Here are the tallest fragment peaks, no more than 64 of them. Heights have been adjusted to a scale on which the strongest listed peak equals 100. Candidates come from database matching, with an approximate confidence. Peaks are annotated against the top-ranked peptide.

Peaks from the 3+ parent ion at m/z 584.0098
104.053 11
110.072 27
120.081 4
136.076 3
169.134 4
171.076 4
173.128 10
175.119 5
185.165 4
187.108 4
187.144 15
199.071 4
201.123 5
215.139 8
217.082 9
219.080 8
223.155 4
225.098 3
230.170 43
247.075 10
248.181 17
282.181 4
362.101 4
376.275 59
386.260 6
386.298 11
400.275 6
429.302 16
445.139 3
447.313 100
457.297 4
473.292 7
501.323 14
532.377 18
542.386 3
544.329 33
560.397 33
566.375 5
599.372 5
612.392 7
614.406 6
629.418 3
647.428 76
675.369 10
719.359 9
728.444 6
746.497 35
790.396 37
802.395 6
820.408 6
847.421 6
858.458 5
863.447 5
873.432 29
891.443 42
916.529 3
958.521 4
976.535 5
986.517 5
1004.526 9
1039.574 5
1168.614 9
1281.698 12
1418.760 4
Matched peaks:
447.313 → y2
647.428 → y4
376.275 → y1
230.170 → intact tag
891.443 → b6
790.396 → b5
746.497 → y5
544.329 → b3
560.397 → y3
873.432 → b6-H2O
429.302 → b2
187.144 → internal TI-CO
104.053 → imm. M
675.369 → b4
173.128 → internal SL-CO
247.075 → internal DM
719.359 → internal K[+229.1629]DMD
217.082 → internal DT
1004.526 → b7
219.080 → internal DM-CO
215.139 → internal TI
473.292 → internal K[+229.1629]D
976.535 → a7
201.123 → internal SL
986.517 → b7-H2O
863.447 → a6
199.071 → internal DT-H2O
362.101 → internal DMD
187.108 → internal VS
542.386 → y3-H2O
629.418 → y4-H2O
Peptide matches:
1) AK[+229.1629]DMDTIVSLAK[+229.1629]: 99%
Molecular formula: C71[13C]8H138N16[15N]2O23S
Precursor error: -2.1 ppm
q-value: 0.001
Species: Staphylococcus aureus
Precursor neutral mass: 1749.008 Da

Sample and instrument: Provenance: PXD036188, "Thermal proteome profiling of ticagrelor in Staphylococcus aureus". Sample organism: Staphylococcus aureus. Sample details: tmt mix: ticagrelor doses and temperatures (2D thermal proteome profiling). Peptides were generated by digestion with trypsin. Analysis was carried out on Q Exactive.